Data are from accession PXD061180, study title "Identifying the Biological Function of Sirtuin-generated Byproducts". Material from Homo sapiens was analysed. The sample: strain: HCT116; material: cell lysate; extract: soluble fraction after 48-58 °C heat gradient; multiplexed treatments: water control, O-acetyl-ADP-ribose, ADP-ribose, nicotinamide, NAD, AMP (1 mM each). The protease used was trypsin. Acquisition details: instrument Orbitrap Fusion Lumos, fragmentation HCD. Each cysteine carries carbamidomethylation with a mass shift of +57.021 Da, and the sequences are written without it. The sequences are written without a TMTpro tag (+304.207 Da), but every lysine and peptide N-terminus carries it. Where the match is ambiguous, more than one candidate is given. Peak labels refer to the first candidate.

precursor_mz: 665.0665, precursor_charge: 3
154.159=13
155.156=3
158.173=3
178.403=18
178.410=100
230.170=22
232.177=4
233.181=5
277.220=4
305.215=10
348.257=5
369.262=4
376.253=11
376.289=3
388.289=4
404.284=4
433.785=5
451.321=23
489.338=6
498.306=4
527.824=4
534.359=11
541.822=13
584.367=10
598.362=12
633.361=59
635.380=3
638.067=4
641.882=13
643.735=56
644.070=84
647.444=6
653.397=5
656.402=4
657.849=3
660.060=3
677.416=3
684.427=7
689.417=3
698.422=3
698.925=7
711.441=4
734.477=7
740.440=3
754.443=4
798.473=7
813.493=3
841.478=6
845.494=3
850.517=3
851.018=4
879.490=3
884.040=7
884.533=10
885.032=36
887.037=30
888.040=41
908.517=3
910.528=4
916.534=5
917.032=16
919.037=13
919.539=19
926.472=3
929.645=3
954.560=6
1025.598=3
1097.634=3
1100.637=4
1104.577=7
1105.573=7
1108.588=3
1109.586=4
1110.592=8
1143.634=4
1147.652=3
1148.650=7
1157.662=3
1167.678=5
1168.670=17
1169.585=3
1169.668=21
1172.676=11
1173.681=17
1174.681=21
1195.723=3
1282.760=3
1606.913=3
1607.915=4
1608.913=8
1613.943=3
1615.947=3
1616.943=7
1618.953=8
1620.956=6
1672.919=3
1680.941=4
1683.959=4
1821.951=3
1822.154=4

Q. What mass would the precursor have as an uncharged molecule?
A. Mass (neutral) 1992.178 Da, computed as (m/z − 1.00728) × 3.

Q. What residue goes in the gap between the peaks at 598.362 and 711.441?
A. The separation is 113.079, consistent with leucine or isoleucine (L/I) at residue mass 113.084.

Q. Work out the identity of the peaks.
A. whole tag (305.215) | b1^2 (369.262) | b2^2 (433.785) | y1 (451.321) | b3^2 (498.306) | y2-CH4SO (534.359) | b4^2 (541.822) | y2 (598.362) | b6^2 (641.882) | prec-CH4SO^3 (643.735) | prec-CH4SO^3 M+1 (644.070) | y3-CH4SO (647.444) | b7-H2O^2 (689.417) | b7^2 (698.422) | y3 (711.441) | y4-CH4SO (734.477) | y4 (798.473) | b5 (1195.723) | b6 (1282.760)

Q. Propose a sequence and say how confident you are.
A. KEESISLM[Oxidation]K
Match probability: 0.99
Alternative assignments: none in contention

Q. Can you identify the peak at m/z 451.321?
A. Peak m/z 451.321 -> y1: the last residue (K), charge 1+.

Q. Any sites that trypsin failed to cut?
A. 1, on the C-terminal side of K1.

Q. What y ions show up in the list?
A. y1, y2, y3 and y4.